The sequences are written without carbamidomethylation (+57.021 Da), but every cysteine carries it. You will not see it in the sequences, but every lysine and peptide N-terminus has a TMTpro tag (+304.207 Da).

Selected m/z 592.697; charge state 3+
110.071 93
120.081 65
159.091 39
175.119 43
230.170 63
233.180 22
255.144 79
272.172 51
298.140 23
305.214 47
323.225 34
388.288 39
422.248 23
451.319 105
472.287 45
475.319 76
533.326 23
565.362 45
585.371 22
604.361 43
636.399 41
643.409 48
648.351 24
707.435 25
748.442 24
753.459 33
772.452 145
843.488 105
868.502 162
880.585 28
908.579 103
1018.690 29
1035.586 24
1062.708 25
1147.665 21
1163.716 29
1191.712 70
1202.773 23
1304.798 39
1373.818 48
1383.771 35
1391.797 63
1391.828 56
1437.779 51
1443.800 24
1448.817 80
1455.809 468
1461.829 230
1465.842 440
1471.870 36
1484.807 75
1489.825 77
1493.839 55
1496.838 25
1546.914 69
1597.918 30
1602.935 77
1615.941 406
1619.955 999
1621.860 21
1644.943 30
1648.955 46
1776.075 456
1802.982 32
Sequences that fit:
- GNKPWISLPR (0.90)
Modifications: only the fixed ones; Chemical formula: C70[13C]14H136N18[15N]4O19; Intensity explained: 22%; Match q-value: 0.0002; Residues the ladder does not order: G1-K3, P4-W5
What each peak is: 1776.075 precursor, 868.502 y7, 908.579 b3, 255.144 y2-NH3, 1191.712 b5, 1391.828 b7, 272.172 y2, 1373.818 b7-H2O, 305.214 cleaved tag, 472.287 y4, 175.119 y1, 159.091 imm(W), 1304.798 b6, 1163.716 a5, 880.585 a3, 585.371 y5

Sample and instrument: The sample is from Rattus norvegicus. Experimental condition: material: hippocampus; time: young adult (8 weeks old at start); tmt mix: ethanol gavage and water gavage rats; fraction: 23. Digestion of the proteins employed trypsin. Spectrometer: Q Exactive HF.